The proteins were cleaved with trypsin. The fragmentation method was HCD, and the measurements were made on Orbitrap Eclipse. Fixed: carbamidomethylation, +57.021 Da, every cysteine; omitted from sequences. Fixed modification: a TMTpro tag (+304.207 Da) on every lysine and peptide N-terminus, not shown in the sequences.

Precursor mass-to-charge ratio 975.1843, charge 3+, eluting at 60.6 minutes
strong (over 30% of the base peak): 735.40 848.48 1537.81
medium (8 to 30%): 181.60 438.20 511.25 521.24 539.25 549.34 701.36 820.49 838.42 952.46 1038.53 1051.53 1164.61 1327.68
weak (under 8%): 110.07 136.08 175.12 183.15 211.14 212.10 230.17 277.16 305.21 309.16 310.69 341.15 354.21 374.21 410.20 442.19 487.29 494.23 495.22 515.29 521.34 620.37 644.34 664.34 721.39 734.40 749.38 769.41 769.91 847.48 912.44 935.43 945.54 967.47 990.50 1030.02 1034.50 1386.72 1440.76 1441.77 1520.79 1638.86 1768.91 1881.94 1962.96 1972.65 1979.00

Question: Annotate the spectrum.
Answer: 175.12: y1 +R, 515.29: y5, 644.34: y6 +E, 701.36: y7 +G, 838.42: y8 +H, 952.46: y9 +N, 1051.53: y10 +V, 1164.61: y11 +L, 1327.68: y12 +Y, 664.34: y12++, 1440.76: y13 +L, 1537.81: y14 +P, 769.41: y14++, 1638.86: y15 +T, 1881.94: y17 +NE, 1979.00: y18 +P, 1038.53: y19++ +P, 549.34: b2 +PF, 620.37: b3 +A, 735.40: b4 +D, 848.48: b5 +I, 945.54: b6 +P, 1386.72: b10, 354.21: y3-NH3, 935.43: y9-NH3, 1034.50: y10-NH3, 1520.79: y14-NH3, 1030.02: y19-NH3++, 521.34: a2, 820.49: a5, 183.15: internal IP-CO, 211.14: internal IP, 212.10: internal PN, 277.16: internal LY, 309.16: internal PPN, 341.15: internal PNE, 374.21: internal PLY, 438.20: internal PPNE, 442.19: internal PNET, 487.29: internal PLYL, 539.25: internal PPNET, 110.07: imm. H, 136.08: imm. Y, 305.21: tag ion, 769.91: y14++ isotope

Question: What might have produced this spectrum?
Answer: PFADIPPNETPLYLVNHGESGPVR, confident, 99%

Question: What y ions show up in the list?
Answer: y1, y5, y6, y7, y8, y9, y10, y11, y12, y13, y14, y15, y17, y18 and y19.